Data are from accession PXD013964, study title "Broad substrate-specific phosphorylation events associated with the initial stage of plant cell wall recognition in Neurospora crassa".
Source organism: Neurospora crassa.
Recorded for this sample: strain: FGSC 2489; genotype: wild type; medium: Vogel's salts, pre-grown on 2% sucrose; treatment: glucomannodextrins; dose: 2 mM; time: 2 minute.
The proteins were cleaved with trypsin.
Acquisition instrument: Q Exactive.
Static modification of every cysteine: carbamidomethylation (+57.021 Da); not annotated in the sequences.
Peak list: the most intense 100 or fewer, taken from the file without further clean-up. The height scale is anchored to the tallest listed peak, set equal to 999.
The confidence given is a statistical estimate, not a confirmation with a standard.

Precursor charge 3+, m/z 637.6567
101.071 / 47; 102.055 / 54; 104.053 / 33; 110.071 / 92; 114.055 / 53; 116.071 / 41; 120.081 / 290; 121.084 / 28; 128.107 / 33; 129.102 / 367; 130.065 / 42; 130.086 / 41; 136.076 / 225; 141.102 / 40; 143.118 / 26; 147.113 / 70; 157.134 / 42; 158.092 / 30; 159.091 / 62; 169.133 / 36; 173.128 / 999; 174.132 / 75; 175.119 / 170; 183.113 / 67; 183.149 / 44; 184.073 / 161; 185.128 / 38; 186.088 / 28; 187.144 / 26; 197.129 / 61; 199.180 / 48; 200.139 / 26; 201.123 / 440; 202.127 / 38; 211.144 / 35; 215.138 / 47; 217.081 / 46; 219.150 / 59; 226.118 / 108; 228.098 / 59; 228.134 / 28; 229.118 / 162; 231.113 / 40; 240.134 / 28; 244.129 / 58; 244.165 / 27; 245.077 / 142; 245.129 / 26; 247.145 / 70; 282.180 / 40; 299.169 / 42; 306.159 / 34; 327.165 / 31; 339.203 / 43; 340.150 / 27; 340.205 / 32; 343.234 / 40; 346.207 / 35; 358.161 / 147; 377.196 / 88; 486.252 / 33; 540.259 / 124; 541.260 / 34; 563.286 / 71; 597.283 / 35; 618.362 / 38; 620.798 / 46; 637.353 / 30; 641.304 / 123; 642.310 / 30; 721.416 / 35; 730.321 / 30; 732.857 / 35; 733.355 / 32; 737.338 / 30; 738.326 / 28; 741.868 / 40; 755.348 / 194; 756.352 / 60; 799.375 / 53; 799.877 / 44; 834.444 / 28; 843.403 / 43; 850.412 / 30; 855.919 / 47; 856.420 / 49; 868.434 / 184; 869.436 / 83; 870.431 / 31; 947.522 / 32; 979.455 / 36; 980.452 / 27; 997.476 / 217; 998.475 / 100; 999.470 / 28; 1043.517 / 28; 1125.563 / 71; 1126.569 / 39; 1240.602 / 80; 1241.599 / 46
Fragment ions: 175.12 [y1 +R] | 306.16 [y2 +M] | 377.20 [y3 +A] | 540.26 [y4 +Y] | 641.30 [y5 +T] | 755.35 [y6 +N] | 868.43 [y7 +L] | 997.48 [y8 +E] | 1125.56 [y9 +K] | 563.29 [y9++] | 1240.60 [y10 +D] | 620.80 [y10++] | 741.87 [y12++ +EL] | 799.38 [y13++ +D] | 855.92 [y14++ +L] | 201.12 [b2 +SL] | 1043.52 [b9] | 158.09 [y1-NH3] | 737.34 [y6-H2O] | 738.33 [y6-NH3] | 850.41 [y7-H2O] | 979.46 [y8-H2O] | 732.86 [y12-H2O++] | 183.11 [b2-H2O] | 173.13 [a2] | 200.14 [int(LN-CO)] | 217.08 [int(DE-CO)] | 228.13 [int(LN)] | 229.12 [int(LD)] | 244.13 [int(DK)] | 245.08 [int(DE)] | 340.15 [int(LDE-H2O)] | 358.16 [int(LDE)] | 486.25 [int(ELDK)] | 102.06 [imm E] | 104.05 [imm M] | 136.08 [imm Y] | 174.13 [a2 13C] | 202.13 [b2 13C] | 541.26 [y4 13C] | 642.31 [y5 13C] | 733.36 [y12-H2O++ 13C] | 756.35 [y6 13C] | 799.88 [y13++ 13C] | 856.42 [y14++ 13C] | 869.44 [y7 13C] | 980.45 [y8-H2O 13C] | 998.48 [y8 13C] | 999.47 [y8 13C2] | 1126.57 [y9 13C] | 1241.60 [y10 13C]
Putative IDs:
1. SLLDELDKELNTYAMR (very high)
Mods: none
Calculated monoisotopic mass: 1909.9455 Da
Cleavages seen: 13 of 15
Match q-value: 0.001
Observed mass: 1909.948 Da
Termini: one end was not made by the enzyme
Stretches of unproven order: S1-L2, E5-L6